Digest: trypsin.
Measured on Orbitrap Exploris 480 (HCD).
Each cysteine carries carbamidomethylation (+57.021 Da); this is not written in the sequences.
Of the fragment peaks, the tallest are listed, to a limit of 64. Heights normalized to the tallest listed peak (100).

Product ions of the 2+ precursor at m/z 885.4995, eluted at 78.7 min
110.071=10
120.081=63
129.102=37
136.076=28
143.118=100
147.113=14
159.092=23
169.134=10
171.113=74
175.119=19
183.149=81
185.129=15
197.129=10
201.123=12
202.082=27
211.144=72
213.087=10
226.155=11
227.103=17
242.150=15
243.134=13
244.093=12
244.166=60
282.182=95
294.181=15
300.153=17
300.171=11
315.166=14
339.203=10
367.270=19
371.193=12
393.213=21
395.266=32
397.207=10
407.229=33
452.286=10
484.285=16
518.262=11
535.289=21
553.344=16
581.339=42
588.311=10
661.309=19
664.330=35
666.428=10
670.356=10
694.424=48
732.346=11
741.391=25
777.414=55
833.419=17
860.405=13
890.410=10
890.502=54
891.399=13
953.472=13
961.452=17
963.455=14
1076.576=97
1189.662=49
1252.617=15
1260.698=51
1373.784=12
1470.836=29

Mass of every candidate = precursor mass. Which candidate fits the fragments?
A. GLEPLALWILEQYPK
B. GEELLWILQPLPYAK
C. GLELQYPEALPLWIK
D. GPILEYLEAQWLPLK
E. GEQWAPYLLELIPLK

GLEPLALWILEQYPK, labeled A.

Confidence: 99%
Assignments:
- 129.102: y1-H2O
- 136.076: Imm-Y
- 143.118: a2
- 147.113: y1
- 159.092: Imm-W
- 171.113: b2
- 183.149: PL-CO internal
- 185.129: LA internal
- 211.144: PL internal
- 226.155: y2-H2O
- 227.103: EP internal
- 243.134: LE internal
- 244.166: y2
- 282.182: PLA internal
- 300.153: b3
- 300.171: LW internal
- 371.193: LEQ internal
- 395.266: PLAL internal
- 397.207: b4
- 407.229: y3
- 518.262: y4-NH3
- 535.289: y4
- 664.330: y5
- 694.424: PLALWI internal
- 777.414: y6
- 890.502: y7
- 1076.576: y8
- 1189.662: y9
- 1260.698: y10
- 1373.784: y11
- 1470.836: y12
Probable second peptide in the scan: SNIAQTLAEM[Oxidation]GVTLMLAGNMGEGAVR, charge 3, m/z 884.11; its peaks: y1 175.119, b2 202.082, b3 315.166, y6 588.311, y9 890.410, y10 961.452